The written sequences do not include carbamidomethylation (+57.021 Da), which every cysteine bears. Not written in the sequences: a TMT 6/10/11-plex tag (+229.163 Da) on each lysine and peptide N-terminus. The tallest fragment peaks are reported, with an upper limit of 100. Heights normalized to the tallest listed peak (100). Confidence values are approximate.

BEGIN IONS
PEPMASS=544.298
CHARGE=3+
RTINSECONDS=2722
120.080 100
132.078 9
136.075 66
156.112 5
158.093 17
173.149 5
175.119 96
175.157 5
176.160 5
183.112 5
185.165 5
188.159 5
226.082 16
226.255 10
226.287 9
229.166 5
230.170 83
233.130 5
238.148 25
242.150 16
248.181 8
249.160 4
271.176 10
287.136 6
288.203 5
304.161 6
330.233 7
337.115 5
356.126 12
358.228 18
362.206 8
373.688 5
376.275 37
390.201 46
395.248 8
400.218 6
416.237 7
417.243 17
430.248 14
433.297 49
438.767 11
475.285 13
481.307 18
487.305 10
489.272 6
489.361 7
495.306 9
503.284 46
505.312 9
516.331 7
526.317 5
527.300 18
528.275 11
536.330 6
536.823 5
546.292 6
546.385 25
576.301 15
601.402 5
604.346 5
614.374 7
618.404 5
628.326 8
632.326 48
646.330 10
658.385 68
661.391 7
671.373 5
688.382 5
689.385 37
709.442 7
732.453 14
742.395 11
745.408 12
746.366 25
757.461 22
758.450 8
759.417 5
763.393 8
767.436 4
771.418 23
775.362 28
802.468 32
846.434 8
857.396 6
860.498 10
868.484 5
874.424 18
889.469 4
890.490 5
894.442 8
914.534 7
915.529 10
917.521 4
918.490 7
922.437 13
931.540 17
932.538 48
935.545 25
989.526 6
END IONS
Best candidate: CIENQVLQLER, 99%
PTMs: only the fixed ones | Chemical formula: C66[13C]4H120N19[15N]O22S | Monoisotopic mass: 1629.8711 Da | Bonds covered: 9 of 10 | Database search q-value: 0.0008 | Protein: Glutamine-dependent NAD(+) synthetase (NADSYN1, Q6IA69) | Neutral mass: 1629.872 Da | Order not shown by the fragments: L7-Q8
Ion assignments: 158.093 y1-NH3; 175.119 y1; 230.170 intact tag; 287.136 y2-NH3; 304.161 y2; 362.206 a1; 390.201 b1; 400.218 y3-NH3; 417.243 y3; 475.285 a2; 503.284 b2; 527.300 y4-H2O; 528.275 y4-NH3; 632.326 b3; 658.385 y5; 746.366 b4; 757.461 y6; 846.434 a5; 857.396 b5-NH3; 868.484 y7-NH3; 874.424 b5

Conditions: The material is from Homo sapiens. Recorded for this sample: strain: SaOS-2; material: osteosarcoma cells; tmt mix: MST4 overexpression and empty vector control, three replicates each. The digesting enzyme was trypsin. Spectra were recorded on Orbitrap Fusion using HCD fragmentation.